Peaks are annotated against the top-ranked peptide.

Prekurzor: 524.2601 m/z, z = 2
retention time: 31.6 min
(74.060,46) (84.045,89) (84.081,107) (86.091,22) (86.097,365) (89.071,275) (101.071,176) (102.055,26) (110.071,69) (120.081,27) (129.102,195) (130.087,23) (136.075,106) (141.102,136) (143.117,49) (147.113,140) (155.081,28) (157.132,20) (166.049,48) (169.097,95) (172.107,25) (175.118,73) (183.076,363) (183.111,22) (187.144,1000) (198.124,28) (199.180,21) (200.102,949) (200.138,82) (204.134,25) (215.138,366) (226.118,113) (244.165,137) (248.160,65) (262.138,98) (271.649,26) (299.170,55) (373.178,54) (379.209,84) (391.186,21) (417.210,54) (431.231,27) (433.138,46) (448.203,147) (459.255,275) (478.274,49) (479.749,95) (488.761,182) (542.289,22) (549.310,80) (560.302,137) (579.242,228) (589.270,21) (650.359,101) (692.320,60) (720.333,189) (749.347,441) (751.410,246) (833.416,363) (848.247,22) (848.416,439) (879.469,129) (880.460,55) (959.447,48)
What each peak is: 84.05 immonium E-H2O; 84.08 immonium K-NH3; 86.10 immonium L/I; 101.07 immonium Q; 102.06 immonium E; 129.10 y1-H2O; 130.09 y1-NH3; 147.11 y1; 172.11 a2; 183.08 b2-NH3; 200.10 b2; 262.14 y2; 299.17 b3; 391.19 y3; 433.14 int. MGED; 448.20 y4; 579.24 y5; 692.32 y6; 749.35 y7; 848.42 y8; 959.45 y9-NH3
Top candidate: AQVGIMGEDK
Estimated confidence: secure, 99%
Molecular formula: C43H74N12O16S; Monoisotopic mass: 1046.5066 Da; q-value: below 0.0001; Precursor neutral mass: 1046.506 Da
Likely also present: TILC[Carbamidomethyl]TPTGGK, 2+, precursor 524.28. Ions: 204.13 y2; 215.14 b2; 459.26 y5; 560.30 y6; 720.33 y7; 833.42 y8

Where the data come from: In terms of species, the sample is from Nasonia vitripennis. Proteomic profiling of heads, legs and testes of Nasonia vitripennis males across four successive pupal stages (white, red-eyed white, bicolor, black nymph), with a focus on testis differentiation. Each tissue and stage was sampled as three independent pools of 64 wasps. Digestion was done with trypsin. MS used: Q Exactive HF.